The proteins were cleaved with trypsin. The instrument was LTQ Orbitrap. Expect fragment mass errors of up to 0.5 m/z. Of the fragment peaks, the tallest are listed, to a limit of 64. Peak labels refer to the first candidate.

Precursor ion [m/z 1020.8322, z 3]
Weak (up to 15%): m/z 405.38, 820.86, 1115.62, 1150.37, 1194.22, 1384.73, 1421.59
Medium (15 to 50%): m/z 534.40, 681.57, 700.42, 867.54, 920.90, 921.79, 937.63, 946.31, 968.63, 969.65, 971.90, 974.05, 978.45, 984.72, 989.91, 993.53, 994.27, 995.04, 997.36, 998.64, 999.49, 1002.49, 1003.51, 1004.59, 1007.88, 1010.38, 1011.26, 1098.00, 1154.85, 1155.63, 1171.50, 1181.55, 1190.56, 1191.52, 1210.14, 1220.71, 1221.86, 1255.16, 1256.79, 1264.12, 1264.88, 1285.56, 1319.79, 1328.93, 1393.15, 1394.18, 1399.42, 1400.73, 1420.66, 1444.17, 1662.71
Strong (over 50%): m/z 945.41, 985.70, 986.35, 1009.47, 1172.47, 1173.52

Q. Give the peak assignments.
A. y3 at 405.38; y4 at 534.40; y5 at 681.57; b6 at 700.42; y14^2 at 820.86; y7 at 867.54; y16^2 at 920.90; b16^2 at 945.41; y8 at 968.63; y8 M+1 at 969.65; b8 at 978.45; y17^2 at 985.70; b19^2 at 1098.00; y9 at 1115.62; y10 at 1172.47; y10 M+1 at 1173.52; b21^2 at 1190.56; b10 at 1220.71; b10 M+1 at 1221.86; b22^2 at 1264.12; y11 at 1285.56; b23-H2O^2 at 1319.79; b23^2 at 1328.93; b24^2 at 1393.15; b12 at 1420.66; b12 M+1 at 1421.59; b25^2 at 1444.17

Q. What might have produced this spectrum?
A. LKLEESYDLETVLQNLGM[+15.9949]TDAFEETR
How sure: 99%

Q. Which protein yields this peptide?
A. Serpin B8 (Serpinb8, O08800), residues 271 to 296.